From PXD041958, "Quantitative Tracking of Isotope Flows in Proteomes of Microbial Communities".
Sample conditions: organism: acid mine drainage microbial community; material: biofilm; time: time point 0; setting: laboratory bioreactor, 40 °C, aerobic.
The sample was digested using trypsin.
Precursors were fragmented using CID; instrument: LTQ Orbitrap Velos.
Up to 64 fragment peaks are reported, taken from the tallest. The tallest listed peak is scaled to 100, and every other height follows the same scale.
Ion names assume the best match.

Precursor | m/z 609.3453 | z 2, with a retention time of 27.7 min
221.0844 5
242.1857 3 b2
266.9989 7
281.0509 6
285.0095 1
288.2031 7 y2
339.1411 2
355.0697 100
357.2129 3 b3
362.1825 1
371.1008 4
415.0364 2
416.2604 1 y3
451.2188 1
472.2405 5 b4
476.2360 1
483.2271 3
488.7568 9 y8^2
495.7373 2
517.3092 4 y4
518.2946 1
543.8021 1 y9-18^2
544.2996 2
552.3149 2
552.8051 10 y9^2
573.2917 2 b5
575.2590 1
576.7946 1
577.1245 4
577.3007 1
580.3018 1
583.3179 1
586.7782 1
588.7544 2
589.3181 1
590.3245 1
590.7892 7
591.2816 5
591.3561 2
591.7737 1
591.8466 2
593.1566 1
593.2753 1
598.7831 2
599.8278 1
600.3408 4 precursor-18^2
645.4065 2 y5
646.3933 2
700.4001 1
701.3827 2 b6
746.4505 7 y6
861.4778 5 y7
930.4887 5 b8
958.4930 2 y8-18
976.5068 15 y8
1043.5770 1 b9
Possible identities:
1) IKDN(deam)TKTQIR - confident, 99%
Modified residues: deamidation on N4; Precursor error: -1.2 ppm; Share of listed intensity explained: 33%; Bond coverage: 9 of 9; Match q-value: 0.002; Precursor neutral mass: 1216.676 Da